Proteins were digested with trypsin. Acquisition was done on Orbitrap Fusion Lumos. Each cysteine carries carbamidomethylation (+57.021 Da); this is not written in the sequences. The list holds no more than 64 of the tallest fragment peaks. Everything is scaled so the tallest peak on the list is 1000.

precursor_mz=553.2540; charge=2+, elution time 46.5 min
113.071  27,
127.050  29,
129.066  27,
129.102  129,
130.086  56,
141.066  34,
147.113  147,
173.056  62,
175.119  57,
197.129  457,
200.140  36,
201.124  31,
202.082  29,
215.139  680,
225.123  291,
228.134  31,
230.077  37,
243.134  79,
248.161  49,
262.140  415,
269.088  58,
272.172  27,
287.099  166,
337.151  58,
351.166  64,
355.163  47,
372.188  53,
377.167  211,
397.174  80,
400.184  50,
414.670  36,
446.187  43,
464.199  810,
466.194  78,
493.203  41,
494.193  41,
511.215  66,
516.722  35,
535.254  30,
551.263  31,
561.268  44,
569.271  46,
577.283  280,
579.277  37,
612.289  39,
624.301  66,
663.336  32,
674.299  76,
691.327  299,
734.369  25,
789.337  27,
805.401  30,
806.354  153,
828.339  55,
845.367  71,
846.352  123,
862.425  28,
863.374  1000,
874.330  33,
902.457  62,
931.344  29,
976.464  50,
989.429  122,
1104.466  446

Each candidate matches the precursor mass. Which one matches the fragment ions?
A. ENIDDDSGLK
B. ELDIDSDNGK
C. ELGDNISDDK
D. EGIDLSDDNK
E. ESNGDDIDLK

C fits best. How many b and y ions does each candidate match? 3 for A, 4 for B, 10 for C, 5 for D and 2 for E.

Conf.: 99%
What each peak is: 147.11 -> y1 | 262.14 -> y2 | 377.17 -> y3 | 464.20 -> y4 | 577.28 -> y5 | 691.33 -> y6 | 806.35 -> y7 | 863.37 -> y8 | 976.46 -> y9 | 243.13 -> b2 | 129.10 -> y1-18 | 130.09 -> y1-17 | 446.19 -> y4-18 | 674.30 -> y6-17 | 845.37 -> y8-18 | 846.35 -> y8-17 | 225.12 -> b2-18 | 397.17 -> b4-18 | 511.22 -> b5-18 | 624.30 -> b6-18 | 215.14 -> a2 | 173.06 -> internal-GD | 200.14 -> internal-NI-28 | 201.12 -> internal-IS | 202.08 -> internal-DN-28 | 228.13 -> internal-NI | 230.08 -> internal-DN | 287.10 -> internal-GDN | 400.18 -> internal-LGDN